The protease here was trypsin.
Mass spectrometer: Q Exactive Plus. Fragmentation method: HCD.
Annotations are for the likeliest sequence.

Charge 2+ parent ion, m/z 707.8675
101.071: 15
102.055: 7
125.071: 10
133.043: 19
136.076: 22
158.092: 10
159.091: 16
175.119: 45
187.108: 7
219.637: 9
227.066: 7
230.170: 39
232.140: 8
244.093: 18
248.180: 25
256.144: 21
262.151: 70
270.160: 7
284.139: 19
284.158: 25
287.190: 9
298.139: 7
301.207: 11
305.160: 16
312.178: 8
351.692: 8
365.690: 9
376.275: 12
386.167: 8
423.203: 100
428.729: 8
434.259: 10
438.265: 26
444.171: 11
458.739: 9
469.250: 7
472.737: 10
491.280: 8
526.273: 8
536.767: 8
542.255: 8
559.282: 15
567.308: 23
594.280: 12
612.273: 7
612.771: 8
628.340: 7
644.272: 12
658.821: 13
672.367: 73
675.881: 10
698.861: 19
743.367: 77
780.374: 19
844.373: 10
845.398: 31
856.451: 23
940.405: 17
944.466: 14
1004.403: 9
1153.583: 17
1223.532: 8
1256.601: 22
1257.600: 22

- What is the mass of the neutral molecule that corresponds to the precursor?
  The neutral mass is 1413.720 Da, from (m/z − 1.00728) × 2.

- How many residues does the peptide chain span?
  A total of 11 residues.

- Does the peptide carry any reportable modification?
  Yes, it bears a TMT 6/10/11-plex tag on the N-terminus.

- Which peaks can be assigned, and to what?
  y1 +R (175.119), y2 +S (262.151), y5 +PAE (559.282), y6 +L (672.367), b1 +[TMT6plex]-G (287.190), b2 +F (434.259), b3 +G (491.280), b4 +H (628.340), b5 +D (743.367), b6 +L (856.451), b6²⁺ (428.729), b9 +PAE (1153.583), y1-NH3 (158.092), y5-NH3 (542.255), precursor-H2O²⁺ (698.861), int PAE (298.139), Imm-E (102.055), tag ion (230.170)

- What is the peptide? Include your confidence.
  {"[TMT6plex]-GFGHDLPAESR": "99%"}

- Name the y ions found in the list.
  y1, y2, y5 and y6.

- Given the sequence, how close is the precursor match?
  The theoretical value, m/z 707.8675, yields a relative error of +0.1 ppm.

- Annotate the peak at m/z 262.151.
  Assignment for m/z 262.151: y2, i.e. the last 2 residues (SR), charge 1+.